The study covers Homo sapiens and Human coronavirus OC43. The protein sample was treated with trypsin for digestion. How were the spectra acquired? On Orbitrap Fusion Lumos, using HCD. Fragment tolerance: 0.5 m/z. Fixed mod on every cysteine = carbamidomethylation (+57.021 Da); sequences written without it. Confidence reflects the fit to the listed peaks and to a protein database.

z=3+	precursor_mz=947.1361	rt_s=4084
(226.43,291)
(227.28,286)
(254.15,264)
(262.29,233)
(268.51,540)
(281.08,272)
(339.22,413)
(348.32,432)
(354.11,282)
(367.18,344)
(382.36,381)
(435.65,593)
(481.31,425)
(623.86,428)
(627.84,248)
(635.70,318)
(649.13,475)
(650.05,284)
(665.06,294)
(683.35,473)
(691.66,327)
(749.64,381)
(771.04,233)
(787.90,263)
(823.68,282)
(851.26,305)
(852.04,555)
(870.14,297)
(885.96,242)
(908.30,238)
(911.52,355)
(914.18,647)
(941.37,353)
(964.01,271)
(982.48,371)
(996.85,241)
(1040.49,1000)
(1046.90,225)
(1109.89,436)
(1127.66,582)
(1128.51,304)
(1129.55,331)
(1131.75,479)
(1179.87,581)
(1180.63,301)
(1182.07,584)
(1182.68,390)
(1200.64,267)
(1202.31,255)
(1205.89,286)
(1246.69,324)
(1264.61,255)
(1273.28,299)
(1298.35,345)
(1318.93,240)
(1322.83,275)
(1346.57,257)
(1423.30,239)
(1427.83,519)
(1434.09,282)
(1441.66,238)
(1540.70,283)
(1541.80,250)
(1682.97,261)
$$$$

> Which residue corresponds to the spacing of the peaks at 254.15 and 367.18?
The spacing comes out at 113.03. That corresponds to leucine or isoleucine (L/I), residue mass 113.08.

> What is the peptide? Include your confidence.
VPGINPSFVFLQLYHSPFFGDESNK [0.99]

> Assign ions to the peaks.
- 1040.49: y9
- 914.18: y24+++
- 1182.07: b21++
- 1127.66: y10
- 1179.87: y20++
- 1427.83: y12
- 1131.75: y19++
- 649.13: y6
- 348.32: y3
- 481.31: b5
- 911.52: b9
- 941.37: precursor-H2O+++
- 367.18: b4
- 1246.69: b22++
- 1128.51: y10 isotope
- 1540.70: y13
- 254.15: b3
- 1264.61: y11
- 1541.80: y13 isotope
- 771.04: y13++

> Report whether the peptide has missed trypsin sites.
No site was missed.

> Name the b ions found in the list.
b3, b4, b5, b9, b21 and b22.

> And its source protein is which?
Tuberin (TSC2, P49815, Homo sapiens), residues 1492 to 1516.

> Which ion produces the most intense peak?
The peak at m/z 1040.49 is y9: the last 9 residues (PFFGDESNK), charge 1+.